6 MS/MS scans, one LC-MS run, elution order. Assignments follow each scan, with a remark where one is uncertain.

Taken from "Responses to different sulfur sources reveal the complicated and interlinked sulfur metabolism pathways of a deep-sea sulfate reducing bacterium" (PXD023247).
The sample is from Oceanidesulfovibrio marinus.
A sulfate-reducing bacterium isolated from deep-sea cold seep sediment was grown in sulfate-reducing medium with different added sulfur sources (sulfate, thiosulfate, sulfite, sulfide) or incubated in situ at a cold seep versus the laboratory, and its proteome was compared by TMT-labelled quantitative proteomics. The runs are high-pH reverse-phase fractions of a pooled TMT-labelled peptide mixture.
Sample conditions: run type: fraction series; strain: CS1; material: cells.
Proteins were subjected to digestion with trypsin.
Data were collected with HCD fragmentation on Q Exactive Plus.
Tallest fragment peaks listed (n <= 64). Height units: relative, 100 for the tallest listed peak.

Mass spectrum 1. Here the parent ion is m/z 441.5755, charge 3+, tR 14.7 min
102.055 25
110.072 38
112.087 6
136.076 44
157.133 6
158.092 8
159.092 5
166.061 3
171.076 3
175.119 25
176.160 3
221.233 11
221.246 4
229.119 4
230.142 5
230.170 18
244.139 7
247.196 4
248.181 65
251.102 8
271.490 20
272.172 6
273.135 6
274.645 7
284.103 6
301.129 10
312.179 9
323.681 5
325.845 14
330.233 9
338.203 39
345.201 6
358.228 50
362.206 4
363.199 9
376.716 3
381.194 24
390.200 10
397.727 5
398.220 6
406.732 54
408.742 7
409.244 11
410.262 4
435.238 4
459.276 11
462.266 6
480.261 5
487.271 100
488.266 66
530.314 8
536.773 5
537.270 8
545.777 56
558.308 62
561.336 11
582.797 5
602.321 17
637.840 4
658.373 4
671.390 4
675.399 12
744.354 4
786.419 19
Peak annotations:
mz,ion
175.119,y1
363.199,y3
462.266,y4
561.336,y5
323.681,b3^2
381.194,b4^2
480.261,b6^2
158.092,y1-NH3
244.139,y2-H2O
744.354,b4-NH3
435.238,parent-H2O^3
102.055,E immonium
112.087,R-NH3 immonium
230.170,tag ion
Putative peptide: [TMT6plex]-RMEDVVTSR isolated at M+1
Match probability: 65%
Other candidates: none

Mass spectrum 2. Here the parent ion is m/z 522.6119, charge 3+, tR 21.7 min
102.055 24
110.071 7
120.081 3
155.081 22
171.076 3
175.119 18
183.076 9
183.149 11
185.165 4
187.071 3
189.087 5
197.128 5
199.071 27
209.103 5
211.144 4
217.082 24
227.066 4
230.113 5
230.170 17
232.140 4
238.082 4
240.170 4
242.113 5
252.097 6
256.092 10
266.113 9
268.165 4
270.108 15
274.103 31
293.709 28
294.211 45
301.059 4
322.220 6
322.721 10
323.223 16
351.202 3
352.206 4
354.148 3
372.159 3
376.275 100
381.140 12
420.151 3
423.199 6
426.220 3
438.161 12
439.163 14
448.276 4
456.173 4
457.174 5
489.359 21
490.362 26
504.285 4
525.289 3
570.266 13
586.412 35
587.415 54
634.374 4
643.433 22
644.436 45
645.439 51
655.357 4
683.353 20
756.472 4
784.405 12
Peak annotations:
mz,ion
175.119,y1
426.220,y3
525.289,y4
784.405,y7
209.103,b2
423.199,b4
570.266,b5
683.353,b6
655.357,a6
110.071,H immonium
120.081,F immonium
Putative peptide: HADVFLVTGTVNHR
Match probability: 80%
Other candidates: none

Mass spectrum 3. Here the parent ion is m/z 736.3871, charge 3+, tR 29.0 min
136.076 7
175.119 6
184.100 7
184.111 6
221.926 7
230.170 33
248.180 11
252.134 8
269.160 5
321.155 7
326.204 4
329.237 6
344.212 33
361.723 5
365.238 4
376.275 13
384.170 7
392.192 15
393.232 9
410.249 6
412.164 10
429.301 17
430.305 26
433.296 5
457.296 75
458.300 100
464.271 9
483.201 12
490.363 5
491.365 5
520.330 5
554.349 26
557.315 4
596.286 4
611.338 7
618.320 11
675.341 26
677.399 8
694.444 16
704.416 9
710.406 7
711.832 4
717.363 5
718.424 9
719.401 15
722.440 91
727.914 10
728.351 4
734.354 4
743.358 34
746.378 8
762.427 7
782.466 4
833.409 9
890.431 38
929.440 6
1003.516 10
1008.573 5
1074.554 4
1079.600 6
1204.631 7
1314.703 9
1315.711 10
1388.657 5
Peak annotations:
mz,ion
175.119,y1
618.320,y6
675.341,y7
746.378,y8
833.409,y9
890.431,y10
1003.516,y11
1074.554,y12
1388.657,y15
743.358,y16^2
329.237,b1
554.349,b4
722.440,b6
1204.631,b11
252.134,y5-H2O^2
734.354,y16-H2O^2
694.444,a6
412.164,PPGC[Carbamidomethyl] internal
483.201,PPGC[Carbamidomethyl]A internal
596.286,PPGC[Carbamidomethyl]AI internal
230.170,tag ion
Putative peptide: [TMT6plex]-VGPAPAPPGC[Carbamidomethyl]AIGSAGPTTSGR
Match probability: 95%
Other candidates: none
Modifications: a TMT 6/10/11-plex tag on the N-terminus and carbamidomethylation on C10
Protein: Fe-S-containing hydro-lyase (DQK91_21625, A0A6P1ZAK1)
Order not shown by the fragments: G2-A4, P5-A6, P8-C10, P17-G21

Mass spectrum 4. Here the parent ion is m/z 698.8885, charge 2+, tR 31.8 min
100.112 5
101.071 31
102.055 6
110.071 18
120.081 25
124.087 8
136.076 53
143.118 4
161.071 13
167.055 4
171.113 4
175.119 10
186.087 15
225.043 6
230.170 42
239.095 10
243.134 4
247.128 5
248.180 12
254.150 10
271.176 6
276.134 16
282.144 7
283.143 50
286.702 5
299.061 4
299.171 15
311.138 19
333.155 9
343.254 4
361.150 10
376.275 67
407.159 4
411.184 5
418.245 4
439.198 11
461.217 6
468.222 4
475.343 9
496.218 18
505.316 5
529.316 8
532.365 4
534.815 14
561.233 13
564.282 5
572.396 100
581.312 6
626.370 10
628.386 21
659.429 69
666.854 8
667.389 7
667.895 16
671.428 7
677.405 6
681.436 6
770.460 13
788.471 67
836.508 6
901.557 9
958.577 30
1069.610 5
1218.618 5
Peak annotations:
mz,ion
376.275,y1
475.343,y2
572.396,y3
659.429,y4
788.471,y5
901.557,y6
958.577,y7
311.138,b2
439.198,b3
496.218,b4
770.460,y5-H2O
1069.610,y8-NH3
534.815,y8-H2O^2
283.143,a2
468.222,a4
143.118,GI-CO internal
171.113,GI internal
186.087,QG internal
243.134,IE internal
276.134,FQ internal
299.171,QGI internal
333.155,FQG internal
101.071,Q immonium
102.055,E immonium
120.081,F immonium
136.076,Y immonium
230.170,tag ion
Putative peptide: YFQGIESPVK[TMT6plex]
Match probability: 99%
Other candidates: none
Modifications: a TMT 6/10/11-plex tag on K10
Order not shown by the fragments: Y1-F2

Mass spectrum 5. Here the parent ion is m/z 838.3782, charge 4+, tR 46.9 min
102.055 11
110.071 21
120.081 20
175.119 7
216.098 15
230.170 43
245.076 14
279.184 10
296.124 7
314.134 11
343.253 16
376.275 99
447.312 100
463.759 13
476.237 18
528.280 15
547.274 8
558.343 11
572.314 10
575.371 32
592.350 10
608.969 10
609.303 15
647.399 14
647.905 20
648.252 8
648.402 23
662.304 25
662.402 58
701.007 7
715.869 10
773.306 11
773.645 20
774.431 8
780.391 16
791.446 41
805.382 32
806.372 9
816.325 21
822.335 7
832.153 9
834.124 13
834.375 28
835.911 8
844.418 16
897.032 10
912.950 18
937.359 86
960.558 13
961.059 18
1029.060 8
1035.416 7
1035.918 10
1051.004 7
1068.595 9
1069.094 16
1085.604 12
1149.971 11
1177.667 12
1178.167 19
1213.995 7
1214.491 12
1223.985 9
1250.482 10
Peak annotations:
mz,ion
376.275,y1
447.312,y2
575.371,y3
662.402,y4
791.446,y5
528.280,y7^2
715.869,y10^2
780.391,y11^2
844.418,y12^2
912.950,y13^2
608.969,y13^3
1051.004,y15^2
701.007,y15^3
805.382,y18^3
476.237,b2
547.274,b3
662.304,b4
822.335,b5
937.359,b6
1250.482,b9
1223.985,b18^2
558.343,y3-NH3
835.911,y12-NH3^2
834.124,parent-NH3^4
216.098,SQ internal
296.124,DPT-H2O internal
314.134,DPT internal
102.055,E immonium
110.071,H immonium
120.081,F immonium
230.170,tag ion
609.303,y13^3 iso1
834.375,parent-NH3^4 iso1
Putative peptide: [TMT6plex]-MDADC[Carbamidomethyl]DPTDFEHQEFLDEIESQAK[TMT6plex] with a sodium ion in place of a proton (+21.982 Da) (unlocalised)
Match probability: 90%
Other candidates: none

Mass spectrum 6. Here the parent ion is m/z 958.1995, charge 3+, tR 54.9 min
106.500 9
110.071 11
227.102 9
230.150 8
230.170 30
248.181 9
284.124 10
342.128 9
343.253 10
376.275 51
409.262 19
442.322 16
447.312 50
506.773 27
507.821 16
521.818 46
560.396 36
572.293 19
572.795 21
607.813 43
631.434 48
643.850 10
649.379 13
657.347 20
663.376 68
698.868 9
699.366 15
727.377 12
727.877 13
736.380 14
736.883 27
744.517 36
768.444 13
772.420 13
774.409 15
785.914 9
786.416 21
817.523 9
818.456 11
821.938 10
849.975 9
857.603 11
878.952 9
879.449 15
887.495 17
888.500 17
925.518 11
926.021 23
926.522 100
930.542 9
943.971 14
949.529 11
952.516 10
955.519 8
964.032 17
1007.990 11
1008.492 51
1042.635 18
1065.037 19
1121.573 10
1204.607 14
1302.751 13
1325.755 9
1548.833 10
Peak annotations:
mz,ion
376.275,y1
447.312,y2
560.396,y3
631.434,y4
744.517,y5
857.603,y6
343.253,b1
818.456,b5
955.519,b6
506.773,b7^2
572.293,b8^2
607.813,b9^2
657.347,b10^2
736.380,b12^2
785.914,b13^2
878.952,b15^2
1007.990,b17^2
698.868,b11-H2O^2
727.377,b12-H2O^2
110.071,H immonium
230.170,tag ion
572.795,b8^2 iso1
699.366,b11-H2O^2 iso1
727.877,b12-H2O^2 iso1
736.883,b12^2 iso1
786.416,b13^2 iso1
879.449,b15^2 iso1
1008.492,b17^2 iso1
Putative peptide: [TMT6plex]-LFEQAHGMAVTGVADEEILALAK[TMT6plex] isolated at M+1
Match probability: 99%
Other candidates: none
Modifications: a TMT 6/10/11-plex tag on the N-terminus and a TMT 6/10/11-plex tag on K23
Order not shown by the fragments: F2-A5, T11-G12, A14-D15